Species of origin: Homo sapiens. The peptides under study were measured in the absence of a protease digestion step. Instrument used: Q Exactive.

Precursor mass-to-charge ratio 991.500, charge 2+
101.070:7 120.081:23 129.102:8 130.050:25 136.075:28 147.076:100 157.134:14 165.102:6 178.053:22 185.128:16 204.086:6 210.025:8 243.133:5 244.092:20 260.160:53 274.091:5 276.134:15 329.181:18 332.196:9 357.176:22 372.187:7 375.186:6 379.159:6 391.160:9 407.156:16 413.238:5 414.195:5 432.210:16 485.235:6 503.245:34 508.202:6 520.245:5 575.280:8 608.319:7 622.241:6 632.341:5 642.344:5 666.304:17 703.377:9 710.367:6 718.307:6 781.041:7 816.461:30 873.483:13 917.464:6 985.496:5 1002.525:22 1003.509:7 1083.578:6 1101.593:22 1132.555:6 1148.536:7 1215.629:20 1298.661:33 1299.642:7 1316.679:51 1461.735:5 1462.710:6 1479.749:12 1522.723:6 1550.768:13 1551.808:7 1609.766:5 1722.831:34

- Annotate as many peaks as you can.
  immonium Q at 101.070; immonium F at 120.081; y1-NH3+ at 130.050; immonium Y at 136.075; y1+ at 147.076; a2+ at 157.134; b2+ at 185.128; y2-NH3+ at 243.133; QD internal at 244.092; y2+ at 260.160; FQ internal at 276.134; b3+ at 332.196; y3-H2O+ at 357.176; QDK internal at 372.187; y3+ at 375.186; NTY internal at 379.159; FQD internal at 391.160; YAGD internal at 407.156; y4-H2O+ at 414.195; y4+ at 432.210; y5-H2O+ at 485.235; y5+ at 503.245; b5+ at 575.280; b11++ at 608.319; y6+ at 666.304; b6+ at 703.377; b7+ at 816.461; b8+ at 873.483; b9-NH3+ at 985.496; b9+ at 1002.525; b10-H2O+ at 1083.578; b10+ at 1101.593; b11+ at 1215.629; b12-H2O+ at 1298.661; b12-NH3+ at 1299.642; b12+ at 1316.679; b13-H2O+ at 1461.735; b13-NH3+ at 1462.710; b13+ at 1479.749; y14+ at 1522.723; b14+ at 1550.768; b16+ at 1722.831

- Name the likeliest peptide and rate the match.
  ALFQDKLGEVNTYAGDLQ
Est. probability: 99%
Other candidates: nothing close